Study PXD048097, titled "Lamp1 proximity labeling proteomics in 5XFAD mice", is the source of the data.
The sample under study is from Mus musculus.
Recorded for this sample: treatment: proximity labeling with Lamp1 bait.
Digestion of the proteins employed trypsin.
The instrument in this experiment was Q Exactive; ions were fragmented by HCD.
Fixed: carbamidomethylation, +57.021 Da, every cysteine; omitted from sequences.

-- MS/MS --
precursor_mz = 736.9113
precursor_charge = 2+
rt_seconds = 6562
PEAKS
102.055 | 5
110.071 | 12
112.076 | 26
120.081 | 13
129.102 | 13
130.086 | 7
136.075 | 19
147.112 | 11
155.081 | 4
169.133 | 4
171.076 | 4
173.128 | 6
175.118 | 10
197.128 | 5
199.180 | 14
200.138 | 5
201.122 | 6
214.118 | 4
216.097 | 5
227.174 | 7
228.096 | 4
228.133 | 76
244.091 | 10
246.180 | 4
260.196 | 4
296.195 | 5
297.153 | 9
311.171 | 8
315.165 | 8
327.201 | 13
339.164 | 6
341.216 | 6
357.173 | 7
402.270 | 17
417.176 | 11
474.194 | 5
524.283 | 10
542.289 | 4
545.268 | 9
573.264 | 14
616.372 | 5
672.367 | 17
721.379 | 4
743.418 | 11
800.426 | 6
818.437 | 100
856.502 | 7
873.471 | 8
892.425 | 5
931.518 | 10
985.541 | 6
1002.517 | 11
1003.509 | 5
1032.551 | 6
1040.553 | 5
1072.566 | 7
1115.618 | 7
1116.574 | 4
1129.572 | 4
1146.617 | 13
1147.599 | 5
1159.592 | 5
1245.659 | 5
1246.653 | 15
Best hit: AK[Formyl]VNTIPGFDGVVK
Probability: 0.85
Chemical formula: C67H109N17O20
Share of listed intensity explained: 56%
Backbone bonds with an ion: 9 of 13
Protein match: Propionyl-CoA carboxylase alpha chain, mitochondrial (Pcca, Q91ZA3)
Position in protein: 183-196
Species: Mus musculus
Precursor neutral mass: 1471.808 Da
Peak identities:
- 120.08: Imm-F
- 129.10: y1-H2O
- 130.09: y1-NH3
- 147.11: y1
- 155.08: internal PG
- 200.14: a2
- 214.12: internal VN
- 216.10: internal NT
- 228.13: b2
- 246.18: y2
- 297.15: internal VNT-H2O
- 315.17: internal VNT
- 327.20: b3
- 402.27: y4
- 417.18: internal PGFD
- 474.19: internal PGFDG
- 524.28: b5-H2O
- 542.29: b5
- 573.26: internal PGFDGV
- 721.38: y7
- 800.43: y8-H2O
- 818.44: y8
- 931.52: y9
- 1032.55: y10
- 1129.57: y11-NH3
- 1146.62: y11
- 1245.66: y12